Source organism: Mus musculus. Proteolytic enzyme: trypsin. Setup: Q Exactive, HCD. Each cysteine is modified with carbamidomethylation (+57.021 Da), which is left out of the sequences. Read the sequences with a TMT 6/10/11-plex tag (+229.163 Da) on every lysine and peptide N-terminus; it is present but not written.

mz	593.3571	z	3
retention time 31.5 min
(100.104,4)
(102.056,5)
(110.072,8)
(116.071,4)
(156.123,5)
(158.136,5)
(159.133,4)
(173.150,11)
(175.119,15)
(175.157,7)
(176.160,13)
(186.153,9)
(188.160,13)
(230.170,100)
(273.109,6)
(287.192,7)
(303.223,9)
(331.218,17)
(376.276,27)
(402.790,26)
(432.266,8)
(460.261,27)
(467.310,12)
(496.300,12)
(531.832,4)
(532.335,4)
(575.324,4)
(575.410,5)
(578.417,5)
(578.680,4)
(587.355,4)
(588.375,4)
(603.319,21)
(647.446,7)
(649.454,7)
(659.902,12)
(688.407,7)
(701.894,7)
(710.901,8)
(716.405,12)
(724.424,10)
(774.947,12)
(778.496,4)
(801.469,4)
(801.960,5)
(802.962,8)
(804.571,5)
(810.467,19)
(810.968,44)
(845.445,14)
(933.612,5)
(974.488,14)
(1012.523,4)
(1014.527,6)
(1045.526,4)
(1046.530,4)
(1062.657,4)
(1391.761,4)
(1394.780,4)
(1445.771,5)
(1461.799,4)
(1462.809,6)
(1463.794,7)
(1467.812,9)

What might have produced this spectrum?
TEE(+14.02)LEEAKK
Conf.: 0.90

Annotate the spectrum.
- 230.170: cleaved tag
- 376.276: y1
- 460.261: b2
- 402.790: y3^2
- 603.319: b3
- 331.218: b1
- 974.488: b6
- 845.445: b5
- 467.310: y4^2
- 659.902: y7^2
- 716.405: b4
- 724.424: y8^2
- 303.223: a1
- 432.266: a2
- 701.894: b8^2
- 688.407: a4
- 102.056: immonium E
- 804.571: y3
- 933.612: y4
- 1046.530: b7 M+1
- 588.375: y6^2
- 1045.526: b7
- 532.335: y5^2 M+1
- 531.832: y5^2
- 1062.657: y5
- 587.355: p-18^3
- 575.324: a3

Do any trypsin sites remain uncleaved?
The missed-cleavage count is 1, with no cut after K8.